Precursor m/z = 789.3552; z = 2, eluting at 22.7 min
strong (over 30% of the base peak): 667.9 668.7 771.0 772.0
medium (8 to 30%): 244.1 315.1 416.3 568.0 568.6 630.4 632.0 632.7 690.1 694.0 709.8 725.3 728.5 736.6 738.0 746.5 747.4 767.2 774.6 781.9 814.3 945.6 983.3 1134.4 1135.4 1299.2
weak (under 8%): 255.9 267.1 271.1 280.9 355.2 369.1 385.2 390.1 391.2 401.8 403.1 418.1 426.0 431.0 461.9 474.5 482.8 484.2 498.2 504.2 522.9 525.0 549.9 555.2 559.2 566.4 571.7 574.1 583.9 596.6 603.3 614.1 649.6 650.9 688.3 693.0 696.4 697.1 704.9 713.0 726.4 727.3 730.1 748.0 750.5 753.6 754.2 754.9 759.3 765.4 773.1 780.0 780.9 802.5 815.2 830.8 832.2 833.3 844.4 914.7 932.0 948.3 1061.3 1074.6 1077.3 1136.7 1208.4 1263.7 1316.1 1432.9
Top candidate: [Carbamidomethyl]-ADAEGESDLENSRK, moderate
Observed mass: 1576.696 Da
Annotated peaks: 504.2 y4, 746.5 y6, 1134.4 y10, 568.0 y10^2, 1263.7 y11, 632.7 y11^2, 667.9 y12^2, 725.3 y13^2, 244.1 b2, 315.1 b3, 630.4 b6, 832.2 b8, 945.6 b9, 1074.6 b10, 728.5 y6-18, 844.4 y7-17, 814.3 b8-18, 416.3 a4, 747.4 y6 13C, 815.2 b8-18 13C, 1135.4 y10 13C

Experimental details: For digestion, trypsin was used. Fragment ions were generated by CID. Low-resolution MS/MS; allow 0.5 m/z on fragment masses.